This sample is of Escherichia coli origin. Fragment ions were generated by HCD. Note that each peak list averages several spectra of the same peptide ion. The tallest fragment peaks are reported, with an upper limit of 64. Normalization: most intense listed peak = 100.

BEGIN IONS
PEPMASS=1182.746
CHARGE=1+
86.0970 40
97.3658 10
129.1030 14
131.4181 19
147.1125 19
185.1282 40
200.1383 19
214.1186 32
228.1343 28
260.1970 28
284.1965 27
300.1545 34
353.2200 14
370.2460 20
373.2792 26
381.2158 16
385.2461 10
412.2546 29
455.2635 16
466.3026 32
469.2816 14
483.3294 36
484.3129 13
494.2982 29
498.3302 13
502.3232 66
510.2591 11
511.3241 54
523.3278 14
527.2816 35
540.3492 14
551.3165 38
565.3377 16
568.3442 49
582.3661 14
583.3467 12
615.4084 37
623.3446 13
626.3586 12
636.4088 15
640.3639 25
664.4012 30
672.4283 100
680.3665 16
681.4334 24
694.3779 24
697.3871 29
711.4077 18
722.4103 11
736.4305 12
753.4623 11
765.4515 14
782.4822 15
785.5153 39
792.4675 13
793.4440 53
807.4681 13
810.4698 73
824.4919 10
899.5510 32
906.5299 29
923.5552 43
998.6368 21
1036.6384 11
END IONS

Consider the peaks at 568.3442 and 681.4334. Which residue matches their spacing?
The gap is 113.0892, which matches leucine or isoleucine (L/I), residue mass 113.0841.

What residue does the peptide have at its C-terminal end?
That is lysine (K).

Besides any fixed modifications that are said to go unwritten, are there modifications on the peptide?
No modifications to list.

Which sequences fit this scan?
1. LAVNIGLEILK, confident

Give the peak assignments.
[(86.0970, "imm. L/I"), (129.1030, "y1-H2O+"), (147.1125, "y1+"), (185.1282, "b2+"), (200.1383, "internal NI-CO"), (214.1186, "internal VN"), (228.1343, "internal NI"), (260.1970, "y2+"), (284.1965, "b3+"), (300.1545, "internal GLE"), (373.2792, "y3+"), (483.3294, "a5+"), (484.3129, "y4-H2O+"), (494.2982, "b5-NH3+"), (502.3232, "y4+"), (511.3241, "b5+"), (540.3492, "a6+"), (551.3165, "b6-NH3+"), (568.3442, "b6+"), (615.4084, "y5+"), (664.4012, "b7-NH3+"), (672.4283, "y6+"), (681.4334, "b7+"), (782.4822, "a8+"), (785.5153, "y7+"), (792.4675, "b8-H2O+"), (793.4440, "b8-NH3+"), (810.4698, "b8+"), (899.5510, "y8+"), (906.5299, "b9-NH3+"), (923.5552, "b9+"), (1036.6384, "b10+")]

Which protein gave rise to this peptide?
Transaldolase B (talB, P0A870), residues 77 to 87.

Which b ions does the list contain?
b2, b3, b5, b6, b7, b8, b9 and b10.

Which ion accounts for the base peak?
The peak at m/z 672.4283 comes from y6+, that is, the last 6 residues (GLEILK), charge 1+.

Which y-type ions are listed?
y1, y2, y3, y4, y5, y6, y7 and y8.